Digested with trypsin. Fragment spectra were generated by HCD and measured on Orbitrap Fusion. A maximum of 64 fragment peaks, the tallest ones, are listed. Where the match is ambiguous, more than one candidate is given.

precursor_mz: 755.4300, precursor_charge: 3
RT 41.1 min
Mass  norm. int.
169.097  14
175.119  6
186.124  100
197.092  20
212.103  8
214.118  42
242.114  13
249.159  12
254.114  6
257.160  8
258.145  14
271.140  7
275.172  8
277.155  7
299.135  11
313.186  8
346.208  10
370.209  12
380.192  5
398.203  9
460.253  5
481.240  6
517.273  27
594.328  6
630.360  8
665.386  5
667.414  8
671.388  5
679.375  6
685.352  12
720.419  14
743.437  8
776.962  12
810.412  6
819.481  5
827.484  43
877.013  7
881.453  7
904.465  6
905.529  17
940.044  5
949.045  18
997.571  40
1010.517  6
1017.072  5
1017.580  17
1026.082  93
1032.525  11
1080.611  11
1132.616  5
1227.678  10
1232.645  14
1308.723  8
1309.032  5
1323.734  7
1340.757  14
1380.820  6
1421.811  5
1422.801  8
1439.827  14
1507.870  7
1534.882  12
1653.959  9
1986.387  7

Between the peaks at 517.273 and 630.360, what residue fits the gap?
They sit 113.087 apart, and that matches leucine or isoleucine (L/I) (residue mass 113.084).

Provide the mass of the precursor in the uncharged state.
2263.268 Da, the result of (m/z minus 1.00728) times 3.

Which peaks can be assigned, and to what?
m/z 275.172: y2 +QK
m/z 346.208: y3 +A
m/z 460.253: y4 +N
m/z 517.273: y5 +G
m/z 630.360: y6 +I
m/z 743.437: y7 +L
m/z 1227.678: y11
m/z 1340.757: y12 +I
m/z 1439.827: y13 +V
m/z 720.419: y13++
m/z 776.962: y14++ +I
m/z 1653.959: y15 +T
m/z 827.484: y15++
m/z 877.013: y16++ +V
m/z 905.529: y17++ +G
m/z 949.045: y18++ +S
m/z 997.571: y19++ +P
m/z 665.386: y19+++
m/z 1026.082: y20++ +G
m/z 214.118: b2 +NV
m/z 271.140: b3 +G
m/z 257.160: y2-H2O
m/z 258.145: y2-NH3
m/z 1323.734: y12-NH3
m/z 1421.811: y13-H2O
m/z 1422.801: y13-NH3
m/z 940.044: y18-H2O++
m/z 1017.072: y20-H2O++
m/z 197.092: b2-NH3
m/z 254.114: b3-NH3
m/z 186.124: a2
m/z 242.114: GPS internal
m/z 299.135: GPSG internal

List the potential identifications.
NVGPSGVTIVIVRNDLIGNAQK
How sure: almost certain, 99%
Next best: -